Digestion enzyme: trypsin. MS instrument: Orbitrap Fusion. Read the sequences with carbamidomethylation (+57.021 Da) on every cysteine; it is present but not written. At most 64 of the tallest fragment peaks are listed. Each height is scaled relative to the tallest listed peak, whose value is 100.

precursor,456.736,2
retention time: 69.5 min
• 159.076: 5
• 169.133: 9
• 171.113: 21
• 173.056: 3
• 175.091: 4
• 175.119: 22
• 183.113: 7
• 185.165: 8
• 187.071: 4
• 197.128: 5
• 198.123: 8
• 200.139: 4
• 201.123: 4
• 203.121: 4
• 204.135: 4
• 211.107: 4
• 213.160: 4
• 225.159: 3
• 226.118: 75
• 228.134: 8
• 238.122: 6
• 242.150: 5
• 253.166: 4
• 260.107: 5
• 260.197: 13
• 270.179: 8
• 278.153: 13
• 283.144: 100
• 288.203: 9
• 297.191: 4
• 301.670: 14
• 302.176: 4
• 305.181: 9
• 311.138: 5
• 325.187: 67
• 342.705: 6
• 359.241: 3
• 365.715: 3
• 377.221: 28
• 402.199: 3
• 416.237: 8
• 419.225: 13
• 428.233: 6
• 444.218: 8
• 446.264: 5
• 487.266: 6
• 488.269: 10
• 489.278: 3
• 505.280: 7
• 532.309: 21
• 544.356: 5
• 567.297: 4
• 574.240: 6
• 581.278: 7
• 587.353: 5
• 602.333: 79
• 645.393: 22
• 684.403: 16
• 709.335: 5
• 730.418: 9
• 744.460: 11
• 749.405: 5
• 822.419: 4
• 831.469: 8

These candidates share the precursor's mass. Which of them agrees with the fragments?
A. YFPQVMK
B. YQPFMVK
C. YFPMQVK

Select A (YFPQVMK).

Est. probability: 99%
Fragment matches:
m/z 278.153: y2
m/z 283.144: a2
m/z 301.670: y5^2
m/z 311.138: b2
m/z 325.187: internal PQV
m/z 377.221: y3
m/z 487.266: y4-H2O
m/z 505.280: y4
m/z 602.333: y5
m/z 749.405: y6
Probable co-eluting peptide: GIAMGLIQHGPDR [z=3] - b2 171.113, y1 175.119, b3 242.150, y4 444.218, y5 581.278, y6 709.335, y7 822.419